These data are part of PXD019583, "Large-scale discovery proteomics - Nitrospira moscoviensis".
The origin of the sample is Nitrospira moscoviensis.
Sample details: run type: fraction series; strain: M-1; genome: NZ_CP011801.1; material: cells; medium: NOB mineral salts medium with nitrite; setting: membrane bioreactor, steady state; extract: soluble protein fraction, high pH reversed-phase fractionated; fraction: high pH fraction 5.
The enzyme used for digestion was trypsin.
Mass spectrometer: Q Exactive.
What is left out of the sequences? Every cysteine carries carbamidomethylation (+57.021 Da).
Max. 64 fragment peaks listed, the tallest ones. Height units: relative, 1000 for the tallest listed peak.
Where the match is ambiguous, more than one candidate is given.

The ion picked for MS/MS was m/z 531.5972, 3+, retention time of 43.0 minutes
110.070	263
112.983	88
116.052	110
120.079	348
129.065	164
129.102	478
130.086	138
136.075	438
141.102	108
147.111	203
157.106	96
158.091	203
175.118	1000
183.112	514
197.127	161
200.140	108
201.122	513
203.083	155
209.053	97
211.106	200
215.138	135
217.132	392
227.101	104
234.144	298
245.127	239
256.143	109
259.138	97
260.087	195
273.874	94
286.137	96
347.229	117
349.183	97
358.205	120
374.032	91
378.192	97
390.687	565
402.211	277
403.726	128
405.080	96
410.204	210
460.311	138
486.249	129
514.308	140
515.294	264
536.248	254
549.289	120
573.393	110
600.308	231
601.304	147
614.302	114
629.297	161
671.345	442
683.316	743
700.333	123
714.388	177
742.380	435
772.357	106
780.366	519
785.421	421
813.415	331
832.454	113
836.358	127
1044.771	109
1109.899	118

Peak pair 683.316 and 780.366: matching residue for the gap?
The two peaks differ by 97.050; this matches proline (P), residue mass 97.053.

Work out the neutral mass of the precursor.
1591.770 Da, which is the difference m/z − 1.00728 multiplied by 3.

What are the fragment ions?
175.12 y1 +R, 536.25 y4 +EMT, 683.32 y5 +F, 780.37 y6 +P, 390.69 y6++, 600.31 b6, 671.35 b7 +A, 742.38 b8 +A, 813.42 b9 +A, 157.11 y1-H2O, 158.09 y1-NH3, 259.14 y2-NH3, 200.14 a3, 714.39 a8, 785.42 a9, 120.08 imm F

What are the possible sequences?
LGGRTDAAAPFEMTR
Confidence: very strong, 99%

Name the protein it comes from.
Light-independent protochlorophyllide reductase subunit B-like C-terminal domain-containing protein (NITMOv2_0340, A0A0K2G743), residues 57 to 71.

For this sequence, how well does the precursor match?
The calculated value is m/z 531.5998, and the resulting error is -5.0 ppm.

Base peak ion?
m/z 175.118 is y1: the last residue (R), charge 1+.

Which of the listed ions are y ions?
y1, y4, y5 and y6.